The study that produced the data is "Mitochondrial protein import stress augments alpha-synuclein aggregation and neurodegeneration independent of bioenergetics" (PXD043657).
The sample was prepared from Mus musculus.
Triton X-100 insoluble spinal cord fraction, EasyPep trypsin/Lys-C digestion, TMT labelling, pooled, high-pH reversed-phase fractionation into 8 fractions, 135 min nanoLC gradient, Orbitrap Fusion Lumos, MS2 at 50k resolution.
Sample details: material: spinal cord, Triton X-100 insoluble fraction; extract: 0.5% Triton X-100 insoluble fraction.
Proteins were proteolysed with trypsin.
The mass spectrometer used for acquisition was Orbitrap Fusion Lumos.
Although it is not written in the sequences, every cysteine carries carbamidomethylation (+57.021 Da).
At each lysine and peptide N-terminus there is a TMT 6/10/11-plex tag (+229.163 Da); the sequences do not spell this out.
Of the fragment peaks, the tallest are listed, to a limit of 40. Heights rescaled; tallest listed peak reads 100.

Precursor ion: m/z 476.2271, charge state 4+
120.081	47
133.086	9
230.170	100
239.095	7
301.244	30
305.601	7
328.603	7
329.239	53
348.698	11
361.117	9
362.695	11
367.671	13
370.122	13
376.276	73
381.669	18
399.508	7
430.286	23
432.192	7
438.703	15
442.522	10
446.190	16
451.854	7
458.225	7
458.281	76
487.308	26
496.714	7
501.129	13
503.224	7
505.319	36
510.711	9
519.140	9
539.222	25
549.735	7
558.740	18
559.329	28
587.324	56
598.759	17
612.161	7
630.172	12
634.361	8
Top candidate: unknown
Precursor neutral mass: 1900.879 Da